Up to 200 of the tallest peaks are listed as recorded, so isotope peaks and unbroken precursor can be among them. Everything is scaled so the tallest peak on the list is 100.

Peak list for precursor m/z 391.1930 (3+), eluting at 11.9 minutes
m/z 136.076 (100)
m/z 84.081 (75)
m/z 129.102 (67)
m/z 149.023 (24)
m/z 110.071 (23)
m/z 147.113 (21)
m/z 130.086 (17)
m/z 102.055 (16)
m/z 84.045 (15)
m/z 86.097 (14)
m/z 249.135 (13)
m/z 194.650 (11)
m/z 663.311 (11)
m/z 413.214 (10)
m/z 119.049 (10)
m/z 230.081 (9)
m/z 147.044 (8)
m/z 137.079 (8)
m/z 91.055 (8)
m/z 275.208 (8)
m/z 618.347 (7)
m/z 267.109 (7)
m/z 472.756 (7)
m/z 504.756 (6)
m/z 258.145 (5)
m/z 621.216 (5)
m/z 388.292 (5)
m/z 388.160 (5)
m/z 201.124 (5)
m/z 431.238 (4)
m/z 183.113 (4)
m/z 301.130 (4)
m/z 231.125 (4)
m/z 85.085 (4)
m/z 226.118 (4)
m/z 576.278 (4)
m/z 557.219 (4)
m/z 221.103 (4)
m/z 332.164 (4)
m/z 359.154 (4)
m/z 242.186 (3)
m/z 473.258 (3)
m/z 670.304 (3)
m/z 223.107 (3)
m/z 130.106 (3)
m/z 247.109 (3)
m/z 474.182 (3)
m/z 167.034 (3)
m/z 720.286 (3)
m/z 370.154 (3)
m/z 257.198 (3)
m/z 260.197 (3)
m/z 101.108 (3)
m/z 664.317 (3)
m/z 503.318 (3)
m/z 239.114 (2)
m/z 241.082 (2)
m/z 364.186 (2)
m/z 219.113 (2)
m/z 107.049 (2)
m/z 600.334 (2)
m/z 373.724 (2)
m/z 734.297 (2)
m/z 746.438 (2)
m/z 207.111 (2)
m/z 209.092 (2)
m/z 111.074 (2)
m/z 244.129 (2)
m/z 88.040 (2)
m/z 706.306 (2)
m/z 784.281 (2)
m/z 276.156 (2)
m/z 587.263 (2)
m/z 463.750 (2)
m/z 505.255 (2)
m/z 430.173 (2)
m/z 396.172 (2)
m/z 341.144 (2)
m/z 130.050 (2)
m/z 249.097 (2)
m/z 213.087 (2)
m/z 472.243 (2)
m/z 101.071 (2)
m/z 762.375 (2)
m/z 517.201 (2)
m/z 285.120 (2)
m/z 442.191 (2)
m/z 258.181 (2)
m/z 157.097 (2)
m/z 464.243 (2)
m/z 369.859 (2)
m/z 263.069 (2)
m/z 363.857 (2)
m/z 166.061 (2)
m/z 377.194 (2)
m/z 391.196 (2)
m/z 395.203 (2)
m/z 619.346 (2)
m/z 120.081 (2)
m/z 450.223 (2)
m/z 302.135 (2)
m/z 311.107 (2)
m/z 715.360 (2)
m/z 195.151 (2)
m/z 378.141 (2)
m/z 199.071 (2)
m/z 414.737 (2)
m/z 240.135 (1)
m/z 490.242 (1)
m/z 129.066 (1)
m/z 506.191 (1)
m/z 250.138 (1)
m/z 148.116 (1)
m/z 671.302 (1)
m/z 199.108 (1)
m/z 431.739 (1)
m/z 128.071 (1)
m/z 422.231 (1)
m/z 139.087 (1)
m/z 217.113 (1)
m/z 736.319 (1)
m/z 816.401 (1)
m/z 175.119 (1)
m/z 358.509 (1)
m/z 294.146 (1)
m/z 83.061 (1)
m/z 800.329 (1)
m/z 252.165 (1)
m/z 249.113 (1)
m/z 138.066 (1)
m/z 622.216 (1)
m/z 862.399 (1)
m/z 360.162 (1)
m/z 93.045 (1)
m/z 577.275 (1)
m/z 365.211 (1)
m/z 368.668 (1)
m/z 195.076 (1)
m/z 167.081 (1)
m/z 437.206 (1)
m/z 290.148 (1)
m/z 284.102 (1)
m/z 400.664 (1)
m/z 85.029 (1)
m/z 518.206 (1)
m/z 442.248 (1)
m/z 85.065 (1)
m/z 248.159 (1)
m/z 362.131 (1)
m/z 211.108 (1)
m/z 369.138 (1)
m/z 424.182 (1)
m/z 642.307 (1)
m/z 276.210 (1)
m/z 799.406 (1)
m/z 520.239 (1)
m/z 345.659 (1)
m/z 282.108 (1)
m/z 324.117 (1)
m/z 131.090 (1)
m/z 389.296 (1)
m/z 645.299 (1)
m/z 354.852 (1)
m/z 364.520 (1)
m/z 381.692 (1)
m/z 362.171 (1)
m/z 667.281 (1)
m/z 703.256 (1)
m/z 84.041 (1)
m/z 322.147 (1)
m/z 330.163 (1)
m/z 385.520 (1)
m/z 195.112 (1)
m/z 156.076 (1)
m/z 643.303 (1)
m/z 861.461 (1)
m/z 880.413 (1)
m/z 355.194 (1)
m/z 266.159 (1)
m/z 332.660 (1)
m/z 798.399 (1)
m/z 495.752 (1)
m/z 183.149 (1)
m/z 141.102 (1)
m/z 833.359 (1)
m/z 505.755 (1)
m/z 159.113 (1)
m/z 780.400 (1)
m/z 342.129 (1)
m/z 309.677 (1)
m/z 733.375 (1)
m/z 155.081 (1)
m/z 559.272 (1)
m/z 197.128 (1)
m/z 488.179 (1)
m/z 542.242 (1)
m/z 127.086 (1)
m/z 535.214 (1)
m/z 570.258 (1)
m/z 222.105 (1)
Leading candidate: YM(+15.99)DKDDLKK
Confidence: 99%
Modified residues: oxidation on M2
Chemical formula: C50H82N12O18S
Calculated monoisotopic mass: 1170.5591 Da
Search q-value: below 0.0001
From protein: FERMT2 (MEDL_4522, A0A8S3PYD6)
Location: 132-140
Organism: Mytilus edulis
Precursor neutral mass: 1170.557 Da
Order not shown by the fragments: none
Peak annotations: 84.081 = K-NH3 immonium | 85.085 = K-NH3 immonium iso1 | 86.097 = L/I immonium | 88.040 = D immonium | 101.108 = K immonium | 129.102 = y1-H2O | 130.086 = y1-NH3 | 130.106 = y1-H2O iso1 | 131.090 = y1-NH3 iso1 | 136.076 = Y immonium | 137.079 = Y immonium iso1 | 147.113 = y1 | 148.116 = y1 iso1 | 194.650 = y3 2+ | 195.151 = y3 2+ iso1 | 247.109 = b2-CH4SO | 252.165 = y4 2+ | 257.198 = y2-H2O | 258.181 = y2-NH3 | 275.208 = y2 | 276.210 = y2 iso1 | 309.677 = y5 2+ | 311.107 = b2 | 359.154 = int. DKD | 365.211 = y6-NH3 2+ | 369.859 = prec-CH4SO 3+ | 373.724 = y6 2+ | 385.520 = prec-NH3 3+ | 388.292 = y3 | 389.296 = y3 iso1 | 391.196 = prec 3+ | 422.231 = y7-H2O 2+ | 431.238 = y7 2+ | 431.739 = y7 2+ iso1 | 472.243 = int. KDDL | 472.756 = y8-CH4SO 2+ | 473.258 = y8-CH4SO 2+ iso1 | 474.182 = int. DKDD | 495.752 = y8-H2O 2+ | 503.318 = y4 | 504.756 = y8 2+ | 505.255 = y8 2+ iso1 | 505.755 = y8 2+ iso2 | 506.191 = int. M(+15.99)DKD | 600.334 = y5-H2O | 618.347 = y5 | 619.346 = y5 iso1 | 720.286 = b6-CH4SO | 746.438 = y6 | 784.281 = b6 | 861.461 = y7

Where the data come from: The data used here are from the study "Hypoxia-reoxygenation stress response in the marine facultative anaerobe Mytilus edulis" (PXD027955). This sample is of Mytilus edulis origin. Sample conditions: material: digestive gland mitochondria; extract: phosphoprotein enrichment; treatment: normoxic control. Digestion was done with trypsin. Mass spectrometer: Q Exactive.